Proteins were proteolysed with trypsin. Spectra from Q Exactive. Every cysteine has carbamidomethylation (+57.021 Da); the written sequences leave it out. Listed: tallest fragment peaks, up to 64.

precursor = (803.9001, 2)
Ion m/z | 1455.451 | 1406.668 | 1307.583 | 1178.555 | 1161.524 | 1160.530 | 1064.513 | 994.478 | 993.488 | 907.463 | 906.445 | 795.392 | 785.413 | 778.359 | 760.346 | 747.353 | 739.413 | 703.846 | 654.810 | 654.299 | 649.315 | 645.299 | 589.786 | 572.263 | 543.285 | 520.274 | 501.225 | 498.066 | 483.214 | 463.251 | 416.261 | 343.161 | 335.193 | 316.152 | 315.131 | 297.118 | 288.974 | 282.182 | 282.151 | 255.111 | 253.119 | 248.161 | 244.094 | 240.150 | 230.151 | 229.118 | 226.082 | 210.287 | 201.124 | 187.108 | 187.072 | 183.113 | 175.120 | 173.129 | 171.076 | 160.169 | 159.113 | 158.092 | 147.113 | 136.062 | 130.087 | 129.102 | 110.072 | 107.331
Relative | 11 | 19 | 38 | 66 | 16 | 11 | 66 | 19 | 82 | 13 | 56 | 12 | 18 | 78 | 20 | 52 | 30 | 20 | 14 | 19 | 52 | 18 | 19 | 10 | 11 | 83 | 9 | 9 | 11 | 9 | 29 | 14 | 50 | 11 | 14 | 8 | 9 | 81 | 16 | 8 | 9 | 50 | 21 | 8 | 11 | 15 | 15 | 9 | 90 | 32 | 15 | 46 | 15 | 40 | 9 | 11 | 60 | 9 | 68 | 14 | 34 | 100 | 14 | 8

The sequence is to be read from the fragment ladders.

The precursor sits at m/z 803.9001 with charge 2+, so the neutral mass is 1605.786 Da.

The y series is read from the C-terminus and starts from water plus a proton (19.018):
y1 147.113: +128.095 = K
y2 248.161: +101.048 = T
y3 335.193: +87.032 = S
y? 463.251: +128.058 = tentatively Q, or A + G, order unknown
y? 520.274: +57.023 = G
y? 649.315: +129.041 = E
y? 778.359: +129.044 = E
y? 906.445: +128.086 = K
y? 993.488: +87.043 = S
y? 1064.513: +71.025 = A
y? 1178.555: +114.042 = N
y? 1307.583: +129.028 = E
y? 1406.668: +99.085 = V
Delta mass, final y ion to intact peptide (MH+): 200.12 = tentatively L/I + S, or T + V, order unknown

For the b series, read from the N-terminus and start from a proton (1.007):
b2 201.124: +200.117 = tentatively L/I + S, or T + V, order unknown
b? 543.285: +342.161 = tentatively R + W, order unknown

What the steps support is [200.117 Da]VENASKEEG[128.058 Da]STK; they leave the rest open.

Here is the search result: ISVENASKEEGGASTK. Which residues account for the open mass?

200.117 = IS (calculated 200.116)
128.058 = GA (calculated 128.059)
Total: 1605.785 Da calculated, 1605.786 Da from the precursor.

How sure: secure
Fragment ions: 129.10: y1-H2O | 130.09: y1-NH3 | 147.11: y1 | 159.11: internal SV-CO | 173.13: a2 | 183.11: b2-H2O | 187.07: internal EG | 187.11: internal SV | 201.12: b2 | 226.08: internal EN-H2O | 229.12: internal VE | 230.15: y2-H2O | 244.09: internal EN | 248.16: y2 | 282.18: b3-H2O | 297.12: internal ENA-H2O | 315.13: internal ENA | 316.15: internal SVE | 335.19: y3 | 343.16: internal VEN | 463.25: y5 | 520.27: y6 | 543.29: b5 | 589.79: y12²⁺ | 645.30: y13-H2O²⁺ | 649.32: y7 | 654.30: y13²⁺ | 703.85: y14²⁺ | 747.35: y15²⁺ | 760.35: y8-H2O | 778.36: y8 | 795.39: precursor-NH3²⁺ | 906.45: y9 | 993.49: y10 | 1064.51: y11 | 1161.52: y12-NH3 | 1178.56: y12 | 1307.58: y13 | 1406.67: y14